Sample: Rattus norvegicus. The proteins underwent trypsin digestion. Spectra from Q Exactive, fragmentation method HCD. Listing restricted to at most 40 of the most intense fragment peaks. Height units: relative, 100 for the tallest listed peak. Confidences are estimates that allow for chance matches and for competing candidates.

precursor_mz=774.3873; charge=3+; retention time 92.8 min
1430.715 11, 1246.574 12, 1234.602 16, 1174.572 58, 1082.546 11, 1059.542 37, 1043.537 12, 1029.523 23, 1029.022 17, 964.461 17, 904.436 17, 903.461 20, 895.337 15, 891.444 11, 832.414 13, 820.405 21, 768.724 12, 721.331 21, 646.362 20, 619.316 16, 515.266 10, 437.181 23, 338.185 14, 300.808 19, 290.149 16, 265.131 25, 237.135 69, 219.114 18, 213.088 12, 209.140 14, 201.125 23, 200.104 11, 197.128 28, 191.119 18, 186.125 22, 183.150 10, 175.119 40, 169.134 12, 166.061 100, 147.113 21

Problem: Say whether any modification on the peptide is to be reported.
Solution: Yes. What should be reported: formylation on the N-terminus.

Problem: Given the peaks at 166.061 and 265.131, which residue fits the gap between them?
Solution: The match is valine (V): gap 99.070, residue mass 99.068.

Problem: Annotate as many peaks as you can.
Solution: 166.061 b1; 175.119 y1; 186.125 GK internal; 200.104 AAG internal; 201.125 SI internal; 237.135 a2; 265.131 b2; 290.149 y2; 437.181 b4; 619.316 y5; 721.331 b7; 768.724 p-NH3+++; 820.405 b8; 832.414 y7; 891.444 b9; 903.461 y8; 1029.022 y21++; 1029.523 y21++ iso1; 1059.542 y10; 1174.572 y11; 1430.715 y14

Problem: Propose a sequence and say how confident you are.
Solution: [+27.9949]-HVGDLGNVAAGKDGVANVSIEDR (85%); or anything else (15%)

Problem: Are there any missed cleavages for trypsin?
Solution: 1, after K12.